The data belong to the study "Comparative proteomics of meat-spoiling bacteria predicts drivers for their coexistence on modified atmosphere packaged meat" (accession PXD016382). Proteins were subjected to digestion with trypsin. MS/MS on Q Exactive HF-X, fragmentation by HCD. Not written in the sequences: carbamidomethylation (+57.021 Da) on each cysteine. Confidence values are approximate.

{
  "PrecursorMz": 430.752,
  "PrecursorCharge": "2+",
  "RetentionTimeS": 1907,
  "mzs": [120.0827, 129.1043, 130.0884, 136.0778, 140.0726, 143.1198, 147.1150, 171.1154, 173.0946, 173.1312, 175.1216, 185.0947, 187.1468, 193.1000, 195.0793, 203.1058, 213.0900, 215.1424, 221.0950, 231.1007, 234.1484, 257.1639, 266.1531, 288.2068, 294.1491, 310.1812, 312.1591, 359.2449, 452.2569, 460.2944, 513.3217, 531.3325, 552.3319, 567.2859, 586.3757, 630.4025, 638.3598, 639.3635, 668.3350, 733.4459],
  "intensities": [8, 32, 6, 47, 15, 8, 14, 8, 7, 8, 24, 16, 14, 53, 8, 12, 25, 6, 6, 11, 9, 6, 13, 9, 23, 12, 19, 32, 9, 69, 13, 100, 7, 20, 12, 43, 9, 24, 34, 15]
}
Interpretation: ETVATAIR [very strong]
Modifications: none | Monoisotopic mass: 859.4763 Da | Bonds covered: 6 of 7 | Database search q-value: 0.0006 | Protein's organism: Brochothrix thermosphacta | Precursor neutral mass: 859.489 Da | Stretches of unproven order: E1-T2
Peak identities:
- 143.1198: internal-VA-28
- 171.1154: internal-VA
- 173.0946: internal-AT
- 175.1216: y1
- 203.1058: a2
- 213.0900: b2-18
- 231.1007: b2
- 257.1639: y5-18(2+)
- 288.2068: y2
- 312.1591: b3-18
- 359.2449: y3
- 460.2944: y4
- 513.3217: y5-18
- 531.3325: y5
- 630.4025: y6